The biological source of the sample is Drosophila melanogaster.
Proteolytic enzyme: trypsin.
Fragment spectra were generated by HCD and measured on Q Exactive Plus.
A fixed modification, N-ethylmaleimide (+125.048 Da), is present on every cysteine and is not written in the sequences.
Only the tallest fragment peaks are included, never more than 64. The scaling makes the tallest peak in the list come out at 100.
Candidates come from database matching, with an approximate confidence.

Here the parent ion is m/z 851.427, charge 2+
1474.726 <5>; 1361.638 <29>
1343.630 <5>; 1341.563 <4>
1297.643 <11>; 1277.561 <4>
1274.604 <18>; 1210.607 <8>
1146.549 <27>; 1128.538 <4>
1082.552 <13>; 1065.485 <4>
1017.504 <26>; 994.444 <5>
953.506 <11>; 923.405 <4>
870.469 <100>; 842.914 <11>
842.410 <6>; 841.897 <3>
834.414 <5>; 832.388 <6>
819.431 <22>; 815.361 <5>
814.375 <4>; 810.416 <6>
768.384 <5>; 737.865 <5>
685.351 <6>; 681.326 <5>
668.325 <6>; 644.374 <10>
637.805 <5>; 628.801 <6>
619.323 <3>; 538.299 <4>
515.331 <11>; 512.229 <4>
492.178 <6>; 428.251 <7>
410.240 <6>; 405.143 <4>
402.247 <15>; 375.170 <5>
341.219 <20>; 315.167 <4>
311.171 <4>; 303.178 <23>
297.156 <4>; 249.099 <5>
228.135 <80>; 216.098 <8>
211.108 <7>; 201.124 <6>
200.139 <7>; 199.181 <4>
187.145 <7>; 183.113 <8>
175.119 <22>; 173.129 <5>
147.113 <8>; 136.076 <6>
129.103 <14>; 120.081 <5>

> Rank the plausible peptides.
LNLSQEM[+15.9949]PEELVQR
Match probability: 99%
Alternatives: n/a

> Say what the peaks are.
175.119: y1
303.178: y2
402.247: y3
515.331: y4
644.374: y5
870.469: y7
1017.504: y8
1146.549: y9
1274.604: y10
637.805: y10(2+)
1361.638: y11
681.326: y11(2+)
1474.726: y12
737.865: y12(2+)
228.135: b2
341.219: b3
428.251: b4
685.351: b6
832.388: b7
953.506: y8-CH4SO
1082.552: y9-CH4SO
1128.538: y9-H2O
1210.607: y10-CH4SO
628.801: y10-H2O(2+)
1297.643: y11-CH4SO
1343.630: y11-H2O
211.108: b2-NH3
410.240: b4-H2O
538.299: b5-H2O
668.325: b6-NH3
814.375: b7-H2O
815.361: b7-NH3
200.139: a2
819.431: p-CH4SO(2+)
842.914: p-NH3(2+)
173.129: int(LS-CO)
183.113: int(LS-H2O)
201.124: int(LS)
216.098: int(SQ)
297.156: int(NLS-H2O)
315.167: int(NLS)
405.143: int(QEM[+15.9949])
492.178: int(SQEM[+15.9949])

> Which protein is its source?
Eukaryotic translation initiation factor 3 subunit E (eIF3e, O77410), residues 61 to 74.